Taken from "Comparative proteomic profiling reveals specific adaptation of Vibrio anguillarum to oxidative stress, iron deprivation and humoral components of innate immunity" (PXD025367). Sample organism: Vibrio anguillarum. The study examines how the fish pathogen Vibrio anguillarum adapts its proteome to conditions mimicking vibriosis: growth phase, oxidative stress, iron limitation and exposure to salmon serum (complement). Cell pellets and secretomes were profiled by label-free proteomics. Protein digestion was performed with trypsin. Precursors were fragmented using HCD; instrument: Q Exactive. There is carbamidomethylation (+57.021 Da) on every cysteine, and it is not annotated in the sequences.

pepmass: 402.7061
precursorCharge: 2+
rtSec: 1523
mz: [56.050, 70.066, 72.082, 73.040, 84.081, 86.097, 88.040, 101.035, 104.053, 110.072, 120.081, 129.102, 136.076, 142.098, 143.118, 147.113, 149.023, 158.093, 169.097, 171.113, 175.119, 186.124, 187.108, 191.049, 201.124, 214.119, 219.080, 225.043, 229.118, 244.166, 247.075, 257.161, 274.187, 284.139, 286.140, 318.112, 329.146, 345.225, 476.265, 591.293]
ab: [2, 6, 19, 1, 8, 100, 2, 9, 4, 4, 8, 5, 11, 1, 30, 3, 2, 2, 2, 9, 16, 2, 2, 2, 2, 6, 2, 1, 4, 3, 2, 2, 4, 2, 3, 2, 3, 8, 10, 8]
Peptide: (carb)-GLDMAVR
Confidence: 85%
Modified residues: carbamylation on the N-terminus | Chemical formula: C32H57N11O11S | Theoretical neutral mass: 803.3960 Da | Error: +2.1 ppm | Intensity explained: 79% | Measured neutral mass: 803.398 Da | Order not fixed by the main ion series: none
Ion assignments: immonium V = 72.082, a1 = 73.040, immonium L/I = 86.097, immonium D = 88.040, b1 = 101.035, immonium M = 104.053, int(AV-CO) = 143.118, y1-NH3 = 158.093, int(AV) = 171.113, y1 = 175.119, a2 = 186.124, int(LD-CO) = 201.124, b2 = 214.119, int(DM-CO) = 219.080, int(LD) = 229.118, int(DM) = 247.075, y2-NH3 = 257.161, y2 = 274.187, int(DMA) = 318.112, b3 = 329.146, y3 = 345.225, y4 = 476.265, y5 = 591.293